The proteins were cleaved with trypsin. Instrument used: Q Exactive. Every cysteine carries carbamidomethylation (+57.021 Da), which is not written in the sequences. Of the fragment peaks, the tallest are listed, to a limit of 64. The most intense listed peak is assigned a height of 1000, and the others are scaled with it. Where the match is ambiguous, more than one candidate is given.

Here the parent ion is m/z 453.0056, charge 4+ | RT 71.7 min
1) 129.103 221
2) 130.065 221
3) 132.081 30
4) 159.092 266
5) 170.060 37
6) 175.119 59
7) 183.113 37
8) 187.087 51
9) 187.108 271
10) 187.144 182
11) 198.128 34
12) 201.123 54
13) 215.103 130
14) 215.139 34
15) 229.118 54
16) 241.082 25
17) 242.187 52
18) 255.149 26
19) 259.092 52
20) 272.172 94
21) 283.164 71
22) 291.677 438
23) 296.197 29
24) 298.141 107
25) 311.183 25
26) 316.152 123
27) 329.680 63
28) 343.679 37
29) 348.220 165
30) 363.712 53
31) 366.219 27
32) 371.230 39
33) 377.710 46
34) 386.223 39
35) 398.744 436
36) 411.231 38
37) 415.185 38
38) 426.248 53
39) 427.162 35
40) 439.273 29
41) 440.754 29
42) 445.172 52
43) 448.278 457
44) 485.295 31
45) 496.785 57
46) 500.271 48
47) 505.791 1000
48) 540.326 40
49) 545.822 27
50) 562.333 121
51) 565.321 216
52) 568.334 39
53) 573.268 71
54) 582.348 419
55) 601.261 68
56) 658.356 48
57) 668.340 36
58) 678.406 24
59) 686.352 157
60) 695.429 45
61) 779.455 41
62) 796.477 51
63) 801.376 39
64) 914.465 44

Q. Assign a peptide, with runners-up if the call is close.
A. LKEEWLDVTLPGRPR (confidence 0.99)

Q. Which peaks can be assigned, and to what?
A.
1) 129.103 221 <?>
2) 130.065 221 <?>
3) 132.081 30 <?>
4) 159.092 266 <immonium W>
5) 170.060 37 <?>
6) 175.119 59 <y1>
7) 183.113 37 <internal VT-H2O>
8) 187.087 51 <?>
9) 187.108 271 <internal DV-CO>
10) 187.144 182 <internal TL-CO>
11) 198.128 34 <?>
12) 201.123 54 <internal VT>
13) 215.103 130 <internal DV>
14) 215.139 34 <internal TL>
15) 229.118 54 <internal LD>
16) 241.082 25 <internal EE-H2O>
17) 242.187 52 <b2>
18) 255.149 26 <y2-NH3>
19) 259.092 52 <internal EE>
20) 272.172 94 <y2>
21) 283.164 71 <y5-NH3++>
22) 291.677 438 <y5++>
23) 296.197 29 <?>
24) 298.141 107 <internal DVT-H2O>
25) 311.183 25 <internal PGR>
26) 316.152 123 <internal DVT>
27) 329.680 63 <?>
28) 343.679 37 <b5++>
29) 348.220 165 <y6++>
30) 363.712 53 <?>
31) 366.219 27 <?>
32) 371.230 39 <b3>
33) 377.710 46 <?>
34) 386.223 39 <?>
35) 398.744 436 <y7++>
36) 411.231 38 <?>
37) 415.185 38 <?>
38) 426.248 53 <?>
39) 427.162 35 <internal EEW-H2O>
40) 439.273 29 <y8-H2O++>
41) 440.754 29 <?>
42) 445.172 52 <internal EEW>
43) 448.278 457 <y8++>
44) 485.295 31 <y4>
45) 496.785 57 <y9-H2O++>
46) 500.271 48 <b4>
47) 505.791 1000 <y9++>
48) 540.326 40 <?>
49) 545.822 27 <?>
50) 562.333 121 <y10++>
51) 565.321 216 <y5-NH3>
52) 568.334 39 <?>
53) 573.268 71 <internal KEEW>
54) 582.348 419 <y5>
55) 601.261 68 <?>
56) 658.356 48 <a5>
57) 668.340 36 <b5-H2O>
58) 678.406 24 <y6-NH3>
59) 686.352 157 <b5>
60) 695.429 45 <y6>
61) 779.455 41 <y7-NH3>
62) 796.477 51 <y7>
63) 801.376 39 <?>
64) 914.465 44 <b7>

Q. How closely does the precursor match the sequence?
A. Expected m/z 453.0059; deviation -0.6 ppm.

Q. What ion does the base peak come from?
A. m/z: 505.791 | Ion: y9++ | Description: the last 9 residues (DVTLPGRPR), charge 2+